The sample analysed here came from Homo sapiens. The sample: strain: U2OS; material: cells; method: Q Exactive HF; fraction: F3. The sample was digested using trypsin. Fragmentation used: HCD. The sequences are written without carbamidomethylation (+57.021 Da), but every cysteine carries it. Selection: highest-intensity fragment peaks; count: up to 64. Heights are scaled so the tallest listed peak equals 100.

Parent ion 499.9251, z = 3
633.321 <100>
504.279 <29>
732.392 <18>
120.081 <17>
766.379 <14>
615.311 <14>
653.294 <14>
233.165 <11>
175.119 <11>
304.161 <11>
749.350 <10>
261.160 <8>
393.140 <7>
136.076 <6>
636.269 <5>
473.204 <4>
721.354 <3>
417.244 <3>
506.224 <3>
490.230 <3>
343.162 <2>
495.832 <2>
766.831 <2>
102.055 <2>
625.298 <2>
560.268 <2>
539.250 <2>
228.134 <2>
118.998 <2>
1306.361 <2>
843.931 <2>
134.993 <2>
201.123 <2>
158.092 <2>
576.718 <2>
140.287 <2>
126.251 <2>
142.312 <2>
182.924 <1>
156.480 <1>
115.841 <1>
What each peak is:
175.119,y(1) +R
304.161,y(2) +E
417.244,y(3) +L
504.279,y(4) +S
633.321,y(5) +E
732.392,y(6) +V
261.160,b(2) +FL
539.250,b(4) +YD
653.294,b(5) +N
766.379,b(6) +L
158.092,y(1)-NH3
615.311,y(5)-H2O
636.269,b(5)-NH3
749.350,b(6)-NH3
233.165,a(2)
625.298,a(5)
201.123,int. SL
228.134,int. NL
343.162,int. DNL
393.140,int. YDN
506.224,int. LYDN
102.055,imm(E)
120.081,imm(F)
136.076,imm(Y)
ID: FLYDNLVESLER
Reliability: firm
Competing matches: none
Mass error: +1.6 ppm
Intensity explained: 90%
Backbone bonds with an ion: 9 of 11
Source protein: Helicase ARIP4 (RAD54L2, Q9Y4B4)
Species: Homo sapiens
Precursor neutral mass: 1496.753 Da